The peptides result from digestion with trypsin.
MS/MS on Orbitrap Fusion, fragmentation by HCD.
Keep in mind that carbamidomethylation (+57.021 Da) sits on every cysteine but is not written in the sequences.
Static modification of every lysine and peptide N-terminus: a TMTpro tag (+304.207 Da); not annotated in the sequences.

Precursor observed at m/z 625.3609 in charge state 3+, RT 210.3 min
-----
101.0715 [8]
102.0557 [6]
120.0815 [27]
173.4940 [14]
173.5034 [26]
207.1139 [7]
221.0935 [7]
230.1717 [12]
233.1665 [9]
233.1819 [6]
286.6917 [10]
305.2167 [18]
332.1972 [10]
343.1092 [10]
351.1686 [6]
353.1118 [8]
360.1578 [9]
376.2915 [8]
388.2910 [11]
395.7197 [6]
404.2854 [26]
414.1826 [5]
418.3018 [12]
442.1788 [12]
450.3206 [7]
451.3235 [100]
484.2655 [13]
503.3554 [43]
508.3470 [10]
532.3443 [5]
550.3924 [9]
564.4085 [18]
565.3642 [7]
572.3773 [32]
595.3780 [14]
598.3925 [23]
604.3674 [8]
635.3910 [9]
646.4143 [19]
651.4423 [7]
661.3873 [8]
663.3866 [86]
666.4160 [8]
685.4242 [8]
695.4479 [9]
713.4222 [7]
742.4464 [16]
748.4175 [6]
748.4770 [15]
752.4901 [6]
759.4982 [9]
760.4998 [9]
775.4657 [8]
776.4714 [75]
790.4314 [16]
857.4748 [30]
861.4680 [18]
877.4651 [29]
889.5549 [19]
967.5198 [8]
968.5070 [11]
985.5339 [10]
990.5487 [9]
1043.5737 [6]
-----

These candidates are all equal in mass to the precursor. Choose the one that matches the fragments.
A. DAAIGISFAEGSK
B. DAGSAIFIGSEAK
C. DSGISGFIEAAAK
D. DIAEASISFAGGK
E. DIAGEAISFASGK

Option: E; peptide: DIAGEAISFASGK.

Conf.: 0.90
Fragment annotation:
immonium E	102.0557
immonium F	120.0815
cleaved tag	305.2167
y1	451.3235
y2	508.3470
y3	595.3780
b3	604.3674
b4	661.3873
y4	666.4160
b5	790.4314
b6	861.4680
b8-H2O	1043.5737